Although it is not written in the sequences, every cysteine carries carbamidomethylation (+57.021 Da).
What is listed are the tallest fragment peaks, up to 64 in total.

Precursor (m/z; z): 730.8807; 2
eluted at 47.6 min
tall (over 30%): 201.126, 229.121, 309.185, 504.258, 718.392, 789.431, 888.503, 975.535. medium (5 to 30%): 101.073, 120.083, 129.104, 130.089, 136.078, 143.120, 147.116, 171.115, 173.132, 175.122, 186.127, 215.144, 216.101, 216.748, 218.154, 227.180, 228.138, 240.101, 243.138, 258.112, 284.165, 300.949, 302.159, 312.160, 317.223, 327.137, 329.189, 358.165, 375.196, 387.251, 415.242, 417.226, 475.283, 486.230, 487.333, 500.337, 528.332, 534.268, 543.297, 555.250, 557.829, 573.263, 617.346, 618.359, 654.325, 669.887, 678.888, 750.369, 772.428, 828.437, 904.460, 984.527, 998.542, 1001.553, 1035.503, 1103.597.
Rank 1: DLEQSVATLSGGQR (99%)
Modifications: none | Molecular formula: C59H101N19O24 | Precursor mass error: +13.8 ppm | Matched intensity: 57% | Residues the ladder does not order: D1-L2, G11-Q13
Ions assigned:
101.073  Q immonium
143.120  internal VA-CO
171.115  internal VA
175.122  y(1)
201.126  a(2)
215.144  internal TL
216.101  internal QS
229.121  b(2)
240.101  internal EQ-H2O
243.138  internal LE
258.112  internal EQ
358.165  b(3)
417.226  y(4)
486.230  b(4)
504.258  y(5)
543.297  y(11)-H2O++
555.250  b(5)-H2O
573.263  b(5)
617.346  y(6)
654.325  b(6)-H2O
718.392  y(7)
789.431  y(8)
888.503  y(9)
975.535  y(10)
1103.597  y(11)

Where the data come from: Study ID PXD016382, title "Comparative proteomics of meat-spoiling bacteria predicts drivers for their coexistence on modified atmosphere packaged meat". Recorded for this sample: material: bacterial cells; medium: meat simulation medium; time: exponential growth phase. Protease used: trypsin. Spectra from Q Exactive HF-X, fragmentation method HCD.